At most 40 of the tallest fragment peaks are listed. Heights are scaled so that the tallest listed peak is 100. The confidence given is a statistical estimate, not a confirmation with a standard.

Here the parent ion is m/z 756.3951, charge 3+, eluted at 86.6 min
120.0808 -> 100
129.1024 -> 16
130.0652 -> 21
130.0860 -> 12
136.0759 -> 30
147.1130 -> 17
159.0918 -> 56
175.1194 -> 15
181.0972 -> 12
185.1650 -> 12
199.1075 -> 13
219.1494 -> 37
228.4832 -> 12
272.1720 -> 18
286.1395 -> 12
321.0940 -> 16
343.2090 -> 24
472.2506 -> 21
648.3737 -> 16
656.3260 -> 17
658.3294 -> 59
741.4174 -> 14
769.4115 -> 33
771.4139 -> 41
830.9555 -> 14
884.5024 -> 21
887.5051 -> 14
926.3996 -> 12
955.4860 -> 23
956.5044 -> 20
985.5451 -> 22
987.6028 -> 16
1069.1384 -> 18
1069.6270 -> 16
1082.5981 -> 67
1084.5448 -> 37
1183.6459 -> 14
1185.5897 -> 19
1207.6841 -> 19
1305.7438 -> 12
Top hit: GRWQQLWETPTLLWEAPR [0.99]
Mods: none; Theoretical neutral mass: 2266.1647 Da; Protein: Lipase maturation factor 2 (LMF2, Q9BU23); Protein positions: 52-69; Protein's organism: Homo sapiens; Neutral mass: 2266.163 Da; Order not shown by the fragments: G1-Q5
Peak assignments:
ion	m/z
imm W	159.0918
y1	175.1194
int TP-18	181.0972
int TP	199.1075
y2	272.1720
y3	343.2090
y4	472.2506
b5	656.3260
y5	658.3294
a6	741.4174
b6	769.4115
y6	771.4139
y7	884.5024
b7	955.4860
y8	985.5451
y9	1082.5981
y10	1183.6459
b9	1185.5897

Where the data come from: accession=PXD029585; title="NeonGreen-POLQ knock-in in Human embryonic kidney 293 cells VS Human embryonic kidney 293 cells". The origin of the sample is Homo sapiens. Pull-down of endogenously NeonGreen-tagged DNA polymerase theta (Polθ) from nuclear extracts of HEK-293T knock-in cells to identify its binding partners, compared with the same beads incubated in extracts of untagged parental HEK cells. The study addresses how Polθ repairs DNA double-strand breaks in mitosis and interacts with homologous recombination proteins; three independent experiments were analysed. The sample: strain: HEK-293T; material: nuclear extract; extract: mNeonGreen-Trap immunoprecipitation. Enzymatic digestion was performed using trypsin. Note that the data were acquired on Orbitrap Exploris 480 with HCD fragmentation.